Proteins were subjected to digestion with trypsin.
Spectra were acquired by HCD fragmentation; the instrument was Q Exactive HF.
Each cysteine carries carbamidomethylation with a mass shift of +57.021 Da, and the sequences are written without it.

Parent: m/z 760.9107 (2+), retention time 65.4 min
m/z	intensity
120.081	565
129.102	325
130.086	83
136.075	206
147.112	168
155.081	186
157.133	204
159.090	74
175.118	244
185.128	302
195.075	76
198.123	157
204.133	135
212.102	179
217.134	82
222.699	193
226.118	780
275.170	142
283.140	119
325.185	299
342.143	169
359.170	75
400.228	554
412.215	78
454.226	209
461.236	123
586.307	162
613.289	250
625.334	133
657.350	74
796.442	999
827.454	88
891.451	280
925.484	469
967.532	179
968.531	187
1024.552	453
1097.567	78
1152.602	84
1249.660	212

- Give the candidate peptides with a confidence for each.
  ALSPQVEPLWPQR
Confidence in the match: very high
Close rivals: none found

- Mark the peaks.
  * 157.133 = a2
* 159.090 = immonium W
* 175.118 = y1
* 185.128 = b2
* 198.123 = internal PQ-28
* 226.118 = internal PQ
* 325.185 = internal PQV
* 400.228 = y3
* 412.215 = internal SPQV
* 454.226 = internal PQVE
* 586.307 = y4
* 625.334 = y10^2
* 796.442 = y6
* 925.484 = y7
* 1024.552 = y8
* 1152.602 = y9
* 1249.660 = y10
Likely interfering peptide: NPFGNVGLLM[Oxidation]GEAGK, 2+, precursor 760.38. Ions: y1 147.112, y2 204.133, b2 212.102, y3 275.170, b3 359.170, y5 461.236, y9 891.451